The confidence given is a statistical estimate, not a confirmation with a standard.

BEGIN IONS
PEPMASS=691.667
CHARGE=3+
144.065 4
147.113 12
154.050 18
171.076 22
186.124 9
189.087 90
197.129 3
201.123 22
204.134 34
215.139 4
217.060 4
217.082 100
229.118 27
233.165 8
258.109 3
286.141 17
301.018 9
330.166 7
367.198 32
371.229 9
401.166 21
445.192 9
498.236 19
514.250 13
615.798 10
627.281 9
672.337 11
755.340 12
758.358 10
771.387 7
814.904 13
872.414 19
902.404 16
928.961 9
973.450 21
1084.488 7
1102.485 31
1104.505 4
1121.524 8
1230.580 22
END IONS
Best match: SEIDLGDIKEAFQEMYGK, 0.99
Molecular formula: C91H141N21O32S
Monoisotopic mass: 2071.9772 Da
Share of listed intensity explained: 84%
Bonds covered: 15 of 17
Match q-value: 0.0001
Order not fixed by the main ion series: S1-E2, G6-D7
What each peak is:
147.113 y1
204.134 y2
367.198 y3
498.236 y4
627.281 y5
755.340 y6
902.404 y7
973.450 y8
1102.485 y9
1230.580 y10
615.798 y10²⁺
672.337 y11²⁺
758.358 y13²⁺
814.904 y14²⁺
872.414 y15²⁺
928.961 y16²⁺
217.082 b2
330.166 b3
445.192 b4
186.124 y2-H2O
189.087 a2
201.123 int(ID-CO)
229.118 int(ID)
258.109 int(QE)
286.141 int(DLG)
371.229 int(IKE)
401.166 int(DLGD)

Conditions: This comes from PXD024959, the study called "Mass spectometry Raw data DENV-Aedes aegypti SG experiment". Organisms in this study: Aedes aegypti and Dengue virus. The study looks for Aedes aegypti salivary gland proteins that bind dengue virus particles. Sucrose-purified DENV2 virions were incubated with or without salivary gland extract, re-purified on a sucrose gradient and analysed by LC-MS/MS in three biological replicates. Candidate binders were then tested by RNAi in cells and mosquitoes. The enzyme used for digestion was trypsin.